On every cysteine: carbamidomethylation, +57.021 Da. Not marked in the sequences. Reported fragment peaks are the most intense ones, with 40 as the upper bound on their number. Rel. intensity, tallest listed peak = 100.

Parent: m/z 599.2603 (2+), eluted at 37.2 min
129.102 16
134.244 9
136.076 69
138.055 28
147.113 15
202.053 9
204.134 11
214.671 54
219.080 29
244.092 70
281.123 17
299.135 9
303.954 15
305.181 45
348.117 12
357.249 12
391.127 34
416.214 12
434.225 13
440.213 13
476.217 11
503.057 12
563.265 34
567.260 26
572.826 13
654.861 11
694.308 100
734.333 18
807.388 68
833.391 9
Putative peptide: GDAM(+15.99)IMEETGK
Probability: 0.99
Mods: oxidation on M4
Chemical formula: C47H80N12O20S2
Theoretical neutral mass: 1196.5053 Da
Matched intensity: 61%
Protein: Proliferation-associated protein 2G4 (Pa2g4, P50580)
Protein positions: 52-62
Organism: Mus musculus
Neutral mass: 1196.506 Da
Order not fixed by the main ion series: G1-A3
Fragment ions: 129.102 = y1-H2O | 147.113 = y1 | 204.134 = y2 | 219.080 = int. AM(+15.99) | 244.092 = b3 | 305.181 = y3 | 391.127 = b4 | 416.214 = y4-H2O | 434.225 = y4 | 440.213 = b5-CH4SO | 563.265 = y5 | 567.260 = parent-CH4SO++ | 694.308 = y6 | 807.388 = y7

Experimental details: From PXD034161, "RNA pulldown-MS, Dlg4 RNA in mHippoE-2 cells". The sample is from Mus musculus. Sample details: strain: mHippoE-2; material: hippocampal cell line lysate; extract: RNA pulldown, streptavidin-agarose, biotin elution. Protein cleavage by trypsin. Spectra were acquired on Q Exactive HF.